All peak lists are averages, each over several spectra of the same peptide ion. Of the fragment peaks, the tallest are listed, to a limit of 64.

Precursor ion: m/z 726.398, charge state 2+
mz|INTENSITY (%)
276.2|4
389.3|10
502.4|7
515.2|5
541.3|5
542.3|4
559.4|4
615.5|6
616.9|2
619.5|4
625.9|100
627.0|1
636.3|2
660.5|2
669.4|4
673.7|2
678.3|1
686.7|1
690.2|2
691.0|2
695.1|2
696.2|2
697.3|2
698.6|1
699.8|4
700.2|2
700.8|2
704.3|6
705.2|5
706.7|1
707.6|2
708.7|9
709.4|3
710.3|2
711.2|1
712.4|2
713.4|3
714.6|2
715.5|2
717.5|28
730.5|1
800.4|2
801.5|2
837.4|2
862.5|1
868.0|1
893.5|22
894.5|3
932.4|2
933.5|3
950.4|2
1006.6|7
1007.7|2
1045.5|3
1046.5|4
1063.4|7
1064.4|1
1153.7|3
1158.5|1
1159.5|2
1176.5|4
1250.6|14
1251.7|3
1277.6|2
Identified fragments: y2 +TR (276.2) | y3 +I (389.3) | y4 +I (502.4) | y5 +L (615.5) | y7 +YD (893.5) | y8 +L (1006.6) | y9 +F (1153.7) | y10 +P (1250.6) | y10^2 (625.9) | y11^2 +S (669.4) | b5 (559.4) | b9 (1063.4) | b10 +I (1176.5) | y6-NH3 (713.4) | b5-H2O (541.3) | b6-H2O (704.3) | b8-NH3 (933.5) | b9-H2O (1045.5) | b9-NH3 (1046.5) | b10-NH3 (1159.5) | precursor-H2O^2 (717.5) | y7 M+1 (894.5) | y8 M+1 (1007.7) | b9 M+1 (1064.4) | y10 M+1 (1251.7)
Peptide: NSPFLYDLIITR
ID confidence: confident, 99%
Next best: nothing close
Modified residues: none | Formula: C68H106N16O19 | Share of listed intensity explained: 74% | Bond coverage: 9 of 11 | Protein: RbAp48-related WD40 repeat-containing protein prw1 (prw1, O14021) | Position in protein: 36-47 | Taxon: Schizosaccharomyces pombe

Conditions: The sample is from Schizosaccharomyces pombe. Fragmentation type: CID. The fragment scans are low resolution (about ±0.5 m/z).